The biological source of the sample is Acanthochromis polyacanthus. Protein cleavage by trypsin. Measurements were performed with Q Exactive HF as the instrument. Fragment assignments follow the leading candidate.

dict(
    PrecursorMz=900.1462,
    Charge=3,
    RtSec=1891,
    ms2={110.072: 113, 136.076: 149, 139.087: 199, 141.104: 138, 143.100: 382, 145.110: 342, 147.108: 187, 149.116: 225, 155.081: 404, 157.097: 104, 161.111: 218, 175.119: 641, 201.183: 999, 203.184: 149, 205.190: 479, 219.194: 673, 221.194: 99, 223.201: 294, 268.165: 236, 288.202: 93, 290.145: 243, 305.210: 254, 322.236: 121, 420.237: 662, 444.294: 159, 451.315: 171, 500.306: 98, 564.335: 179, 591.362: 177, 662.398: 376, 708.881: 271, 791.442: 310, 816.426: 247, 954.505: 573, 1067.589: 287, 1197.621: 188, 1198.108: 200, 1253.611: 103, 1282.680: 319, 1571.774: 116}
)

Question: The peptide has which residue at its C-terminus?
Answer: Residue: arginine (R).

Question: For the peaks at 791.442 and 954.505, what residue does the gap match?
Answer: gap=163.063; residue=tyrosine (Y); residue mass=163.063

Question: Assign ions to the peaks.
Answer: 420.237 (b1), 175.119 (y1), 954.505 (y8), 662.398 (y6), 1282.680 (y11), 791.442 (y7), 1067.589 (y9), 708.881 (b7++), 305.210 (whole tag), 816.426 (b9++), 1197.621 (b16-NH3++), 564.335 (b4++), 591.362 (y5), 444.294 (y4), 136.076 (imm Y), 1571.774 (y14), 157.097 (internal GV), 500.306 (b3++), 288.202 (y2)

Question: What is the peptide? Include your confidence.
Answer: {"[iTRAQ8plex]-DK[iTRAQ8plex]FQSSDSQLYEAFGVLR": "99%"}

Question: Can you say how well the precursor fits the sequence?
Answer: We calculate m/z 900.1481, so the error is -2.1 ppm.

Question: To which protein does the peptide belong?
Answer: Dihydropyrimidinase like 4 (A0A3Q1FNV8), residues 172 to 189.

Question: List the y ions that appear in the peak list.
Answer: y1, y2, y4, y5, y6, y7, y8, y9, y11 and y14.